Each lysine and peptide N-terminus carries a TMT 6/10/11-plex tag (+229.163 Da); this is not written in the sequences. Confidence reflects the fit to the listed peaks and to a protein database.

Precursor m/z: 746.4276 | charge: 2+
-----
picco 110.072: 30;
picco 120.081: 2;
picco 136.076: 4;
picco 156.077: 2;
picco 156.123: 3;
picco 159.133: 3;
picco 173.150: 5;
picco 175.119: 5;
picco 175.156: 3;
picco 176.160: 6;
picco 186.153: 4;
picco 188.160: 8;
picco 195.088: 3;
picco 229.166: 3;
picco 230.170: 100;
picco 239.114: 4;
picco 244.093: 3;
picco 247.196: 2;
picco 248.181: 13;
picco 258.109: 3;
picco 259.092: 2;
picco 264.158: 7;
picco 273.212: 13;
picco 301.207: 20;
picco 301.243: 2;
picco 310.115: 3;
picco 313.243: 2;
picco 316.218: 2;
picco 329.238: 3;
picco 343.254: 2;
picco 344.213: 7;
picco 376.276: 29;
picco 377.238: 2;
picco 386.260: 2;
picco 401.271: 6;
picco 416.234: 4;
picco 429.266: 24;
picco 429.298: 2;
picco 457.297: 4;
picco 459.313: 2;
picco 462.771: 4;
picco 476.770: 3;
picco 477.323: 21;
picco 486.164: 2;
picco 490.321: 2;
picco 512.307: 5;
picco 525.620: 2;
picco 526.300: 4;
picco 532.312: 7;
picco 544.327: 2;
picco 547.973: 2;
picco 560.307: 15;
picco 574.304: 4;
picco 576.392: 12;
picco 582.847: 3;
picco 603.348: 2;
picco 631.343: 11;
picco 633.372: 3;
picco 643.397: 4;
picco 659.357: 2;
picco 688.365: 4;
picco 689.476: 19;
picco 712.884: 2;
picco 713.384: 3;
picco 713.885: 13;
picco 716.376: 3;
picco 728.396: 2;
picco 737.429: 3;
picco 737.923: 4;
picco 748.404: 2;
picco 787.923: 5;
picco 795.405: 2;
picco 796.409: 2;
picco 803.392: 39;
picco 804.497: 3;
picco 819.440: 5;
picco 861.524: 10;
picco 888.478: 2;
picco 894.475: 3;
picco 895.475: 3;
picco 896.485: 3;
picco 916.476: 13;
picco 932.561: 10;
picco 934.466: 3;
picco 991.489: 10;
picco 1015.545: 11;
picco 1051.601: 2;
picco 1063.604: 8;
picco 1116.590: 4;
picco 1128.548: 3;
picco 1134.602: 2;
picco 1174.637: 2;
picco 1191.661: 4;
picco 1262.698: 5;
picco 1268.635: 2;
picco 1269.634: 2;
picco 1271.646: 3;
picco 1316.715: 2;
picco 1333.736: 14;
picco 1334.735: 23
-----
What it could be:
- AQMAGDIVTK [0.99]
Chemical formula: C59[13C]8H116N14[15N]2O19S; Calculated mass: 1490.8532 Da; Mass error: -8.4 ppm; Intensity explained: 56%; Cleavages seen: 9 of 9; Protein's organism: Equus caballus; Residues the ladder does not order: none
Matched peaks:
mz,ion
230.170,intact tag
244.093,internal-AGD
273.212,a1
301.207,b1
376.276,y1
401.271,a2
429.266,b2
459.313,y2-H2O
477.323,y2
560.307,b3
576.392,y3
603.348,a4
631.343,b4
688.365,b5
689.476,y4
737.429,precursor-H2O²⁺
737.923,precursor-NH3²⁺
803.392,b6
804.497,y5
861.524,y6
888.478,a7
916.476,b7
932.561,y7
1015.545,b8
1063.604,y8
1116.590,b9
1174.637,y9-NH3
1191.661,y9

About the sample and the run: The sample was sourced from Equus caballus. Conditions of this sample: strain: Warmblood; material: gluteus medius muscle; mixed groups: myofibrillar myopathy and control horses in one TMT10 set; extract: RIPA buffer protein extract, tryptic peptides. Proteins were proteolysed with trypsin. Recorded on Q Exactive HF.